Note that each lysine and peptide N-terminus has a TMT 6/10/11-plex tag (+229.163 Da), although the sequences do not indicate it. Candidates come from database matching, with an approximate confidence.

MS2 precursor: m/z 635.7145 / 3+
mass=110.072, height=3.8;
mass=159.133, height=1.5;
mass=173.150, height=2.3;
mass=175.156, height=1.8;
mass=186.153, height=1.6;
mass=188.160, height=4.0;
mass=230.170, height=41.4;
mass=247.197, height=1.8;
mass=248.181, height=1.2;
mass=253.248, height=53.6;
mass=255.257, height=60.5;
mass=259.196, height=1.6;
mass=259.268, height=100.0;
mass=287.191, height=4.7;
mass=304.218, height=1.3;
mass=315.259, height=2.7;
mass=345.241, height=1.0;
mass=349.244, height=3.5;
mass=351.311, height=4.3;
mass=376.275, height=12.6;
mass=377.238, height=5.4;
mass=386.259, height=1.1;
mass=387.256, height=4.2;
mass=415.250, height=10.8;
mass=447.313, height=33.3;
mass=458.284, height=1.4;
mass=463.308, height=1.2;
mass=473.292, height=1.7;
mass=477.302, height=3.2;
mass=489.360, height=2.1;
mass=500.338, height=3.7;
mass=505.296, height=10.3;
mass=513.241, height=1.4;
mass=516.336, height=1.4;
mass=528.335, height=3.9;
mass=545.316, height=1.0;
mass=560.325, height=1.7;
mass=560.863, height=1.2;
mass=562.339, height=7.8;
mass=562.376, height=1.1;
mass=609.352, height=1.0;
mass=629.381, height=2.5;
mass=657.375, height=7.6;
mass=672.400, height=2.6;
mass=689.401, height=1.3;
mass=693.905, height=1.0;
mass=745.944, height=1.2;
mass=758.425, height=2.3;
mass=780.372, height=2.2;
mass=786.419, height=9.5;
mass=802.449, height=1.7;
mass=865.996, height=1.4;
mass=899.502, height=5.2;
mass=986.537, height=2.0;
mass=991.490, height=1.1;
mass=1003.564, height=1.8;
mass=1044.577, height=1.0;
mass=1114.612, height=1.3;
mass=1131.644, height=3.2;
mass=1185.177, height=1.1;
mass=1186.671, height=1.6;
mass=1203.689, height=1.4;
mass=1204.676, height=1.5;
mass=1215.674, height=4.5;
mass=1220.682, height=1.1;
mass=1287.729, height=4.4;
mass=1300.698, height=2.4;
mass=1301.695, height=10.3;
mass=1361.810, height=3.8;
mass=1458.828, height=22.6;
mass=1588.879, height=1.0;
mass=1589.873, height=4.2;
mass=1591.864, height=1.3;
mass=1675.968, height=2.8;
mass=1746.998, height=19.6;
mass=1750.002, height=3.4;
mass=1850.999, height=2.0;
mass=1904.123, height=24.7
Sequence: GQIEELSKN(+0.98)AK [secure, 99%]
Elemental formula: C75[13C]12H148N17[15N]3O26
Share of listed intensity explained: 32%
Bonds covered: 10 of 10
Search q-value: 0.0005
Measured neutral mass: 1904.122 Da
Fragment assignments: intact tag 230.170, a1 259.196, b1 287.191, y1 376.275, a2 387.256, b2 415.250, y2 447.313, a3 500.338, b3 528.335, y3-NH3 545.316, SKN(+0.98) internal 560.325, y3 562.339, a4 629.381, b4 657.375, b8²⁺ 672.400, y8²⁺ 689.401, y9²⁺ 745.944, a5 758.425, b5 786.419, b6 899.502, b7 986.537, b9 1458.828

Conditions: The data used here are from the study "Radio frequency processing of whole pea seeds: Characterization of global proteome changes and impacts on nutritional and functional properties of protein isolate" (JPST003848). Taxon: Lathyrus oleraceus subsp. oleraceus. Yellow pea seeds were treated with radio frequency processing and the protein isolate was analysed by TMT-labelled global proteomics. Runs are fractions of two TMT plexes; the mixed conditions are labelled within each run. The sample: material: seed protein isolate. Digested with trypsin. For these measurements the instrument was Q Exactive.